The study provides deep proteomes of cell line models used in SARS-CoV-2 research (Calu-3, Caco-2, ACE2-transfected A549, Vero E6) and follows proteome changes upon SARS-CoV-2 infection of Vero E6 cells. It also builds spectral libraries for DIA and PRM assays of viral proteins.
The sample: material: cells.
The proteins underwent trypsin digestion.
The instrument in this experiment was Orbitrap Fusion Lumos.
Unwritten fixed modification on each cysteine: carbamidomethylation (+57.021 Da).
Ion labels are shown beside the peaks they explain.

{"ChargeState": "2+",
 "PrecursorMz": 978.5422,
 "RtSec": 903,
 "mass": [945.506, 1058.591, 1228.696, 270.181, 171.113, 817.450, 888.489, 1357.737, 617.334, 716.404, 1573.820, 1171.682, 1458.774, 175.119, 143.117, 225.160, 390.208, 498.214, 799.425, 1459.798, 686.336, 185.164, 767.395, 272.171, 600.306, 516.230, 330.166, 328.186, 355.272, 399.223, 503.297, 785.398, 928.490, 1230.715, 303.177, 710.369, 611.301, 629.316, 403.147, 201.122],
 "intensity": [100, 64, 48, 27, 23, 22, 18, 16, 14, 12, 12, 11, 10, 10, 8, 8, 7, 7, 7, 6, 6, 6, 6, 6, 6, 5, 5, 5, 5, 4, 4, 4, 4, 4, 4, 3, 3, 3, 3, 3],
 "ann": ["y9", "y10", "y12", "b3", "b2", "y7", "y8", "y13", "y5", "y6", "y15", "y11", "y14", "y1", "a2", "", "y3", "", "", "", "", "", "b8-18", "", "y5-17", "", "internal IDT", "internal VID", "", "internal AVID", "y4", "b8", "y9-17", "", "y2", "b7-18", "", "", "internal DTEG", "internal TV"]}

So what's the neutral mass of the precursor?
It comes to 1955.070 Da, via (m/z − 1.00728) × 2.

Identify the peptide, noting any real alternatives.
VAVIDTEGLLGATVNLSQR
Reliability: firm, 99%